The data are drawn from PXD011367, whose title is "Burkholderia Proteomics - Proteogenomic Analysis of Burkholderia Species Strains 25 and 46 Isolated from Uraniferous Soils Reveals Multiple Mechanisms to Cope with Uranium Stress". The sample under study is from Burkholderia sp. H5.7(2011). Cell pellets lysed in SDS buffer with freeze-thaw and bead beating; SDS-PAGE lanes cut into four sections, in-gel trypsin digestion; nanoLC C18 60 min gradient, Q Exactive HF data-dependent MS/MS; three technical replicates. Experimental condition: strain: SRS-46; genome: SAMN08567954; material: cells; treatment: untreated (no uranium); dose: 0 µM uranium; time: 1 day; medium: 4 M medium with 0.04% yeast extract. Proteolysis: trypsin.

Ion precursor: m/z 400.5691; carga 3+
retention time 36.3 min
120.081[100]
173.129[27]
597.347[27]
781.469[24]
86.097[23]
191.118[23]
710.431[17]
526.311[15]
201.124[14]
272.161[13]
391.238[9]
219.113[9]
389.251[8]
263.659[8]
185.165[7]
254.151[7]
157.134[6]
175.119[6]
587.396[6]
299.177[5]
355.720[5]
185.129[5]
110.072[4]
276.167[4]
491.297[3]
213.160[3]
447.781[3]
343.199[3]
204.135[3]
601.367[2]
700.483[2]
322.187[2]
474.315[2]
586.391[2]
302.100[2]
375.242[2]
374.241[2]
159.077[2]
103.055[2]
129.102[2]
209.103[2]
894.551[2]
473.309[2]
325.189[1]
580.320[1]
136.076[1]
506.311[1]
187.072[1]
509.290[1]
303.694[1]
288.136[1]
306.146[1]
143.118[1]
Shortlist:
#1 FASLALAHLTR: 50%
#2 FASLAIAHLTR: 50%
These differ only by I and L, which have the same mass.
Observed mass: 1198.685 Da
Matched peaks under the best match: 175.119 -> y1+; 276.167 -> y2+; 389.251 -> y3+; 526.311 -> y4+; 263.659 -> y4++; 597.347 -> y5+; 299.177 -> y5++; 710.431 -> y6+; 355.720 -> y6++; 781.469 -> y7+; 391.238 -> y7++; 894.551 -> y8+; 447.781 -> y8++; 491.297 -> y9++; 219.113 -> b2+; 306.146 -> b3+; 580.320 -> y5-NH3+; 288.136 -> b3-H2O+; 191.118 -> a2+; 157.134 -> LA-CO internal; 159.077 -> AS internal; 173.129 -> SL-CO internal; 185.129 -> LA internal; 201.124 -> SL internal; 209.103 -> AH internal; 254.151 -> ASL-H2O internal; 272.161 -> ASL internal; 322.187 -> LAH internal; 343.199 -> ASLA internal; 86.097 -> immonium L/I; 110.072 -> immonium H; 120.081 -> immonium F